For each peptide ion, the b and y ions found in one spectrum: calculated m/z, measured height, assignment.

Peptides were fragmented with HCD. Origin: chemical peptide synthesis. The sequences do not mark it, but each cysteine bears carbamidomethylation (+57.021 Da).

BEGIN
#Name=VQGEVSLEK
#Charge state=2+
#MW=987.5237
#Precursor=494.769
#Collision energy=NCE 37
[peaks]
147.113 : 35 y1
228.134 : 39 b2
276.155 : 38 y2
285.156 : 3 b3
389.239 : 34 y3
476.271 : 97 y4
575.340 : 35 y5
704.383 : 9 y6
761.404 : 100 y7
889.463 : 15 y8
END

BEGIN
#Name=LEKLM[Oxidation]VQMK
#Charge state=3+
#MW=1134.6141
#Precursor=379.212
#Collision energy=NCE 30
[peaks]
147.113 : 93 y1
243.134 : 9 b2
278.153 : 58 y2
316.178 : 5 b5++
371.229 : 19 b3
383.204 : 5 y6++
406.212 : 29 y3
447.251 : 50 y7++
505.280 : 60 y4
511.772 : 40 y8++
652.316 : 57 y5
765.400 : 100 y6
END

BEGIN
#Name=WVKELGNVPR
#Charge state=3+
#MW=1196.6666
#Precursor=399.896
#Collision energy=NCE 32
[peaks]
136.589 : 5 y2++
175.119 : 34 y1
186.124 : 7 y3++
272.172 : 100 y2
286.155 : 3 b2
371.240 : 26 y3
456.767 : 16 y8++
485.283 : 25 y4
506.301 : 3 y9++
542.305 : 47 y5
543.293 : 16 b4
655.389 : 24 y6
713.398 : 2 b6
784.431 : 35 y7
827.441 : 2 b7
912.526 : 1 y8
END

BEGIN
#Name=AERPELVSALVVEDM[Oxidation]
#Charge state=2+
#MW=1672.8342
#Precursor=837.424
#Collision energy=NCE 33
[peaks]
166.053 : 68 y1
281.080 : 100 y2
357.188 : 10 b3
398.222 : 3 b7++
410.123 : 18 y3
441.738 : 5 b8++
477.256 : 13 b9++
509.191 : 22 y4
533.798 : 15 b10++
583.283 : 5 b5
608.260 : 4 y5
696.367 : 7 b6
795.436 : 14 b7
882.468 : 6 b8
953.505 : 37 b9
1066.589 : 54 b10
1165.658 : 56 b11
1264.726 : 28 b12
1393.769 : 19 b13
1508.796 : 9 b14
END

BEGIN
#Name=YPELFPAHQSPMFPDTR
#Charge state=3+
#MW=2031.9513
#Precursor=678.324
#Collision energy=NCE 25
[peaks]
175.119 : 5 y1
261.123 : 28 b2
276.167 : 100 y2
390.166 : 16 b3
432.208 : 16 y7++
478.237 : 10 b8++
488.246 : 16 y4
503.250 : 13 b4
542.267 : 27 b9++
585.783 : 36 b10++
608.282 : 5 y10++
635.315 : 12 y5
650.318 : 15 b5
692.327 : 59 y12++
699.829 : 6 b12++
765.862 : 44 y13++
766.355 : 39 y6
773.363 : 11 b13++
818.408 : 5 b7
822.404 : 23 y14++
863.408 : 61 y7
879.403 : 20 b15++
886.925 : 44 y15++
935.451 : 24 y16++
950.440 : 37 y8
955.467 : 6 b8
1078.499 : 13 y9
1170.558 : 6 b10
END